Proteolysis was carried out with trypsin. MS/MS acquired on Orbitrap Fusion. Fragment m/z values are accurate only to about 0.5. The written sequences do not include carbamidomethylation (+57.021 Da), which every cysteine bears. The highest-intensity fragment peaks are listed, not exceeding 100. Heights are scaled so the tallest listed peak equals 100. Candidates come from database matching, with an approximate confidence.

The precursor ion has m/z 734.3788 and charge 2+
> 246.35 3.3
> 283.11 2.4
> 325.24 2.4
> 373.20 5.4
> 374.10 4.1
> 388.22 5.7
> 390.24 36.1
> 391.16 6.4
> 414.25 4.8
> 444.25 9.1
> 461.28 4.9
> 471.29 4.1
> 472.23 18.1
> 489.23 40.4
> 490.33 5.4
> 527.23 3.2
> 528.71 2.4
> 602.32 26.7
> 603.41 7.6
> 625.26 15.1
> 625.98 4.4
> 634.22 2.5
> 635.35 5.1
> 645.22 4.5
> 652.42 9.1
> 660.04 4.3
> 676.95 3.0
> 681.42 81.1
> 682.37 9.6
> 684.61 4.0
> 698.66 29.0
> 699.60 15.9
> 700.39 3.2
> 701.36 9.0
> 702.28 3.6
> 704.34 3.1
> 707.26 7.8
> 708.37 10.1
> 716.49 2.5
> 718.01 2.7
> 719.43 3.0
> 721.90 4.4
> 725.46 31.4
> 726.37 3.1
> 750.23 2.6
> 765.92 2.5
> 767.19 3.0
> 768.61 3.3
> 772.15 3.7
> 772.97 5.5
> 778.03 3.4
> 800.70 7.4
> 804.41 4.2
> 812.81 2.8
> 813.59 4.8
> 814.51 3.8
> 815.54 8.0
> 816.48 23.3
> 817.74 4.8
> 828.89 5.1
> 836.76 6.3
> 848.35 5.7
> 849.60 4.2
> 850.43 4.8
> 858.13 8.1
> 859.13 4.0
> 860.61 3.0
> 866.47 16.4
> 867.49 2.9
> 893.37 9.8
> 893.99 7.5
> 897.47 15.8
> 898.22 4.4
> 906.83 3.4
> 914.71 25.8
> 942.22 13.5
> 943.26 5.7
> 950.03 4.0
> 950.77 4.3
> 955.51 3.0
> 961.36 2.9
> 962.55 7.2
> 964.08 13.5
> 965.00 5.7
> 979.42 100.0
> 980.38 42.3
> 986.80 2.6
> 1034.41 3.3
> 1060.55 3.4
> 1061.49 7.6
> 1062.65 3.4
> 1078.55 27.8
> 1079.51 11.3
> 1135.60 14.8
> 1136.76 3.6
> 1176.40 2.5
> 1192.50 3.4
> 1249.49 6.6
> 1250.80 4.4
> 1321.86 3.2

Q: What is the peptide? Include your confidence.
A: AFNGVYDVLVNEK
Confidence in the match: confident, 99%
Also possible: none found

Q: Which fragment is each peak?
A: y3 or b4 at 390.24 | a5 at 461.28 | b5-NH3 or y4-NH3 at 472.23 | y4 or b5 at 489.23 | y5 at 602.32 | y5 isotope at 603.41 | y11++ at 625.26 | b6-H2O at 634.22 | b6-NH3 at 635.35 | b6 at 652.42 | y6 at 701.36 | y6 isotope at 702.28 | prec-H2O++ at 725.46 | b7-NH3 at 750.23 | y7 at 816.48 | b8-H2O at 848.35 | b8 at 866.47 | b8 isotope at 867.49 | y8 at 979.42 | y8 isotope at 980.38 | y9 or b10 at 1078.55 | y10 at 1135.60 | y10 isotope at 1136.76 | b11 at 1192.50

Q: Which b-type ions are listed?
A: b6, b8 and b11.

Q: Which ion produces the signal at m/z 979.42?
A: The ion at m/z 979.42 is y8, corresponding to the last 8 residues (YDVLVNEK), charge 1+.

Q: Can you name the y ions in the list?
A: y5, y6, y7, y8, y10 and y11.